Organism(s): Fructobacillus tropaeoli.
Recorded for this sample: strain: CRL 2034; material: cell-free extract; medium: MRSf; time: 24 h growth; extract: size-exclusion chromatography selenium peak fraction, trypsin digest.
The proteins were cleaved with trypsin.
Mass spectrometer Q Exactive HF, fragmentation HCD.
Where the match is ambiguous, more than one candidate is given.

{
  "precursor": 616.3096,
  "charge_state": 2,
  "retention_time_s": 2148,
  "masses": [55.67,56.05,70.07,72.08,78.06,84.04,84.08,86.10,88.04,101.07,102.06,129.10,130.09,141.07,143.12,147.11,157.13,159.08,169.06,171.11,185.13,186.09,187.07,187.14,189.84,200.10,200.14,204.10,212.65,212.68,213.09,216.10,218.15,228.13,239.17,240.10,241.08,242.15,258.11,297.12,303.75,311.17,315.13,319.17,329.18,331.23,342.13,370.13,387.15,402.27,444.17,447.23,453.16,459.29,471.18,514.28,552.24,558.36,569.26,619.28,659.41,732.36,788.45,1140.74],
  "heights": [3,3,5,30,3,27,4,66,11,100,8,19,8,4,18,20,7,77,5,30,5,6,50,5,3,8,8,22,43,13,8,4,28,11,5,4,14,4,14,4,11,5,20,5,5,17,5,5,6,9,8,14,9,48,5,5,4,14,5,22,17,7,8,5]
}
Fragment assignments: 101.07: imm. Q, 159.08: a2, 86.10: imm. L/I, 187.07: b2, 459.29: y5, 72.08: imm. V, 218.15: y2, 84.04: imm. E-H2O, 147.11: y1, 315.13: b3, 129.10: y1-H2O, 659.41: y7, 331.23: y3, 558.36: y6, 258.11: int QE, 88.04: a1, 228.13: int VGA, 402.27: y4, 102.06: imm. E, 130.09: y1-NH3, 788.45: y8, 200.10: int AQ, 444.17: b4, 200.14: y2-H2O, 157.13: int AL-CO, 169.06: b2-H2O, 514.28: y10-H2O^2, 185.13: int AL, 329.18: int TVGA, 242.15: int GAL, 84.08: imm. K-NH3, 297.12: b3-H2O, 240.10: int QE-H2O
First choice: DAQEETVGALAK (prob. 99%)
Formula: C51H86N14O21 | Share of listed intensity explained: 69% | Neutral mass: 1230.605 Da | Order taken from the database: D1-A2
Looks chimeric with: VALNTLGDQGSR (2+), giving 171.11: b2, 319.17: y3, 447.23: y4, 619.28: y6, 732.36: y7